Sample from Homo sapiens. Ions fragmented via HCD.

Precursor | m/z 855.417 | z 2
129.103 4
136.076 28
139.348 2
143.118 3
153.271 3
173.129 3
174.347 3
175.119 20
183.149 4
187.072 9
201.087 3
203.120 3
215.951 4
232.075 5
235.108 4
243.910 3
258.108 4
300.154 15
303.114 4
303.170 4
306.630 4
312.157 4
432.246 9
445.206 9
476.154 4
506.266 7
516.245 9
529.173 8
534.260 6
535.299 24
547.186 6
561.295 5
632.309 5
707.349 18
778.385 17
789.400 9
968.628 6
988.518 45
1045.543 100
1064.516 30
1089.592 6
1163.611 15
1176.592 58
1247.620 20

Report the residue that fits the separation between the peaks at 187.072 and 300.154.
Observed 113.082, residue mass 113.084, matched to leucine or isoleucine (L/I).

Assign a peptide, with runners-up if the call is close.
EGLYAMGPLAGDNFVR [firm, 99%]

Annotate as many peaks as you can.
136.076 = Imm-Y, 175.119 = y1, 187.072 = b2, 235.108 = int(YA), 300.154 = b3, 445.206 = b4-H2O, 516.245 = b5-H2O, 534.260 = b5, 535.299 = y4, 632.309 = y5-H2O, 707.349 = y6, 778.385 = y7, 988.518 = y9, 1045.543 = y10, 1176.592 = y11, 1247.620 = y12

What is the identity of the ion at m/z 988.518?
The m/z 988.518 peak is y9, meaning the last 9 residues (PLAGDNFVR), charge 1+.

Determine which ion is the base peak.
The peak at m/z 1045.543 comes from y10, that is, the last 10 residues (GPLAGDNFVR), charge 1+.